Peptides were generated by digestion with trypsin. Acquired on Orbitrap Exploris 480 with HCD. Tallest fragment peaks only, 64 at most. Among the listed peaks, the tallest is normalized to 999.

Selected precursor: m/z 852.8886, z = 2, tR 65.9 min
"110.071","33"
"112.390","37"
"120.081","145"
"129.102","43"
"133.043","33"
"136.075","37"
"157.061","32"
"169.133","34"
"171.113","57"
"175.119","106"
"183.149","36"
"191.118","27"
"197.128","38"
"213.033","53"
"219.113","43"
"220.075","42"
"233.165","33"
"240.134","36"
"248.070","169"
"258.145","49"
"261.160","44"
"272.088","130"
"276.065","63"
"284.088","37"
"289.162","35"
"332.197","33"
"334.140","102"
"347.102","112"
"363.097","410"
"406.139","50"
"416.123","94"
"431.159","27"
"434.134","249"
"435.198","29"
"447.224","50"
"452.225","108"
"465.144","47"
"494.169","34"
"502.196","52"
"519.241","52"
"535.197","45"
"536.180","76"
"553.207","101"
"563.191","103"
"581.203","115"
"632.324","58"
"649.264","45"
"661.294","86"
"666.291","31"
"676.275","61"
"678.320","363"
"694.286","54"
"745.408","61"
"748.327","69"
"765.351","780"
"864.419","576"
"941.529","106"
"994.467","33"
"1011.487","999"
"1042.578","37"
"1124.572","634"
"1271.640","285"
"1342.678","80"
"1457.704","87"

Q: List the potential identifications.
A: SC[Carbamidomethyl]DAFLFVSPEYNR
Chance of being right: 99%

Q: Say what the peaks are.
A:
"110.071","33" n/a
"112.390","37" n/a
"120.081","145" Imm-F
"129.102","43" n/a
"133.043","33" Imm-C(cam)
"136.075","37" Imm-Y
"157.061","32" n/a
"169.133","34" n/a
"171.113","57" n/a
"175.119","106" y1
"183.149","36" n/a
"191.118","27" internal AF-CO
"197.128","38" n/a
"213.033","53" n/a
"219.113","43" internal AF
"220.075","42" a2
"233.165","33" internal FL-CO
"240.134","36" n/a
"248.070","169" b2
"258.145","49" n/a
"261.160","44" internal FL
"272.088","130" n/a
"276.065","63" internal C[Carbamidomethyl]D
"284.088","37" n/a
"289.162","35" y2
"332.197","33" internal AFL
"334.140","102" internal DAF
"347.102","112" internal C[Carbamidomethyl]DA
"363.097","410" b3
"406.139","50" a4
"416.123","94" b4-H2O
"431.159","27" n/a
"434.134","249" b4
"435.198","29" y3-NH3
"447.224","50" internal DAFL
"452.225","108" y3
"465.144","47" n/a
"494.169","34" internal C[Carbamidomethyl]DAF
"502.196","52" n/a
"519.241","52" n/a
"535.197","45" n/a
"536.180","76" n/a
"553.207","101" a5
"563.191","103" b5-H2O
"581.203","115" b5
"632.324","58" n/a
"649.264","45" n/a
"661.294","86" y5-NH3
"666.291","31" a6
"676.275","61" b6-H2O
"678.320","363" y5
"694.286","54" b6
"745.408","61" n/a
"748.327","69" y6-NH3
"765.351","780" y6
"864.419","576" y7
"941.529","106" n/a
"994.467","33" y8-NH3
"1011.487","999" y8
"1042.578","37" n/a
"1124.572","634" y9
"1271.640","285" y10
"1342.678","80" y11
"1457.704","87" y12
Probably co-isolated: IGSLGFDTGHSETPITPVIIGDEAK, charge 3, m/z 852.11; its peaks: b2 171.113, b3 258.145, y5 519.241, y6 632.324, y7 745.408, y9 941.529, y10 1042.578